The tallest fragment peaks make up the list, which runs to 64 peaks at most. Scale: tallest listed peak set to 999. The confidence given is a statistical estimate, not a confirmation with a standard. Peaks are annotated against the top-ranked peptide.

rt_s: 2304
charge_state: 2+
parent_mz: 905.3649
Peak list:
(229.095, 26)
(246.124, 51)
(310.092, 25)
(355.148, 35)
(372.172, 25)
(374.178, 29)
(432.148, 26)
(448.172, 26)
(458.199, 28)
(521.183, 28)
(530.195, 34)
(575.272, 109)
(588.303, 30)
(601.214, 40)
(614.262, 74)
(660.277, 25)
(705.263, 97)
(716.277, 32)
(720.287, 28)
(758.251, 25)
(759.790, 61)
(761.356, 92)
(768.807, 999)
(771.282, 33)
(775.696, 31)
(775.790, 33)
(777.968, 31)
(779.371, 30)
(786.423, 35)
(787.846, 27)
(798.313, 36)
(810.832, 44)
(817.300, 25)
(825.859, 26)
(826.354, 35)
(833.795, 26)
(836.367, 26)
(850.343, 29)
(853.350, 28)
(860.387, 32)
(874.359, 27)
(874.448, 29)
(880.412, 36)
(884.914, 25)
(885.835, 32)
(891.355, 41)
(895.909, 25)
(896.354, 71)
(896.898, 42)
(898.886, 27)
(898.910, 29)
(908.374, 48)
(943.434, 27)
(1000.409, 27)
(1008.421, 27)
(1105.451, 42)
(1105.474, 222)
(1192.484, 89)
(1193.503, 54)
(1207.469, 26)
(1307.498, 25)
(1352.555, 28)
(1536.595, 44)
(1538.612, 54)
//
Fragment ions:
a2	246.124
internal PSC[Carbamidomethyl]S	432.148
b4	458.199
y5	575.272
b6	705.263
y12²⁺	720.287
y13-H2O²⁺	759.790
y6	761.356
y13²⁺	768.807
precursor-H2O²⁺	896.354
y8	1008.421
y9	1105.474
y10	1192.484
y11	1352.555
y13	1536.595
Match: C[Carbamidomethyl]LPSC[Carbamidomethyl]SPSC[Carbamidomethyl]WDLDGR [99%]
Modified residues: carbamidomethylation on C1, carbamidomethylation on C5 and carbamidomethylation on C9
Elemental formula: C73H112N22O26S3
Calculated monoisotopic mass: 1808.7280 Da
Precursor mass error: -7.1 ppm
Cleavages seen: 8 of 14
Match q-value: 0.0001
Precursor neutral mass: 1808.715 Da
Peptide ends: one end was not made by the enzyme
Stretches of unproven order: C1-L2, S8-C9, D11-R15

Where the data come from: The sample: organism: Macaca fascicularis; material: sperm. The proteins underwent trypsin digestion. Data were collected on timsTOF Pro.